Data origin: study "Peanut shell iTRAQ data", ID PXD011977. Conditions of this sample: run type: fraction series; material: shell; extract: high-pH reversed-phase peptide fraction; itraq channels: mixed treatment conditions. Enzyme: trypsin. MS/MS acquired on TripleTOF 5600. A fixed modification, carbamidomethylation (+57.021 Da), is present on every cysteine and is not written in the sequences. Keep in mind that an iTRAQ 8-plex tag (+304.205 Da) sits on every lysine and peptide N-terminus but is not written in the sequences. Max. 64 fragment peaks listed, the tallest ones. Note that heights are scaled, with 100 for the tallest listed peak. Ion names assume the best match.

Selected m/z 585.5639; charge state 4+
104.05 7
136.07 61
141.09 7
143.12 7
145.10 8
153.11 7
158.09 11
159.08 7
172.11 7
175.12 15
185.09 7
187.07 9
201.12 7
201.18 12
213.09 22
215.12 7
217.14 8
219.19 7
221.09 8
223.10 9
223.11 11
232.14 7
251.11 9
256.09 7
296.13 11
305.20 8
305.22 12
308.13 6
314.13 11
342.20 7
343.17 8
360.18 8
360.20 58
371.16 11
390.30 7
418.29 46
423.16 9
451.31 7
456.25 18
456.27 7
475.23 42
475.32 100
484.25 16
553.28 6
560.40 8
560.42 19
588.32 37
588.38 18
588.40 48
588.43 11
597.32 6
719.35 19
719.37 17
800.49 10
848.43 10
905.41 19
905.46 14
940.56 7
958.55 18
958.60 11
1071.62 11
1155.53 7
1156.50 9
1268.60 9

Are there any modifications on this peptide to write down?
No reportable modification.

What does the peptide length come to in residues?
The peptide is 19 residues long.

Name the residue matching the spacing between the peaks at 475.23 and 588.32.
The peaks are 113.09 apart, matching leucine or isoleucine (L/I) with residue mass 113.08.

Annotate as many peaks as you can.
* 104.05 = immonium M
* 158.09 = y1-NH3+
* 175.12 = y1+
* 185.09 = internal-PD-CO
* 187.07 = internal-GE
* 213.09 = internal-PD
* 215.12 = y2-NH3+
* 221.09 = internal-YG
* 232.14 = y2+
* 296.13 = internal-PDT-H2O
* 308.13 = internal-SYG
* 314.13 = internal-PDT
* 343.17 = y3-NH3+
* 360.18 = y6++
* 360.20 = y3+
* 371.16 = internal-PDTG
* 390.30 = a1+
* 418.29 = b1+
* 475.23 = y4+
* 475.32 = b2+
* 560.42 = a3+
* 588.32 = y5+
* 588.40 = b3+
* 597.32 = internal-PDTGLI
* 719.35 = y6+
* 800.49 = b5+
* 905.41 = y8+
* 958.55 = b7+
* 1071.62 = b8+
* 1155.53 = y10+
* 1268.60 = y11+

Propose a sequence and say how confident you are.
* LGLPDTGLISYGEMLDQGR (0.99)

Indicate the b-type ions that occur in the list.
b1, b2, b3, b5, b7 and b8.

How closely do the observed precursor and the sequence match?
Theoretical m/z = 585.5609, thus error = +5.1 ppm.

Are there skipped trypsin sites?
The peptide contains none.